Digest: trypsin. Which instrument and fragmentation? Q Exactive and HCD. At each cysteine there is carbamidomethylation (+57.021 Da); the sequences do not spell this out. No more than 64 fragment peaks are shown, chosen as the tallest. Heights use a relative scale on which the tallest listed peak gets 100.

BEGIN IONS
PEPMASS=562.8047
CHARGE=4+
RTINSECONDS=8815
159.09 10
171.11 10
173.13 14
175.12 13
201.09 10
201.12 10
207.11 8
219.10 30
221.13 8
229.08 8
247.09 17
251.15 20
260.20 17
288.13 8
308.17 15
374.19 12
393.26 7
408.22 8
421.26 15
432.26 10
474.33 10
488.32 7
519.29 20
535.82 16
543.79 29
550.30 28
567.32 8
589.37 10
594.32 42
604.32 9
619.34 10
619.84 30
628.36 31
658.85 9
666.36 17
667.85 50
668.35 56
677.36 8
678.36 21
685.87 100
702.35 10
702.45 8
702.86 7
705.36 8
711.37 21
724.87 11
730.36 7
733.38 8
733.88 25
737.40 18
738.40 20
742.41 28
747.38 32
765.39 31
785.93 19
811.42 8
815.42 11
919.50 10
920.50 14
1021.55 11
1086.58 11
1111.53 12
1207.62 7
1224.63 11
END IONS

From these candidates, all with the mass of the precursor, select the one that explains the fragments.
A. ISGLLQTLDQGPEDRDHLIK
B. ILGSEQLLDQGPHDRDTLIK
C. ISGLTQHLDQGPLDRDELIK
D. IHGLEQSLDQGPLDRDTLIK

IHGLEQSLDQGPLDRDTLIK, choice D. b and y ion matches: 2 for A, 3 for B, 4 for C and 13 for D.

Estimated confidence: 99%
Interpreted peaks:
  171.11 int(GL)
  173.13 int(SL-CO)
  201.12 int(SL)
  251.15 b2
  260.20 y2
  308.17 b3
  374.19 b7-H2O^2
  421.26 b4
  474.33 y4
  535.82 y9^2
  550.30 b5
  619.34 y11-H2O^2
  619.84 y11-NH3^2
  628.36 y11^2
  677.36 y12-NH3^2
  678.36 b6
  685.87 y12^2
  737.40 a7
  742.41 y13^2
  747.38 b7-H2O
  765.39 b7
  785.93 y14^2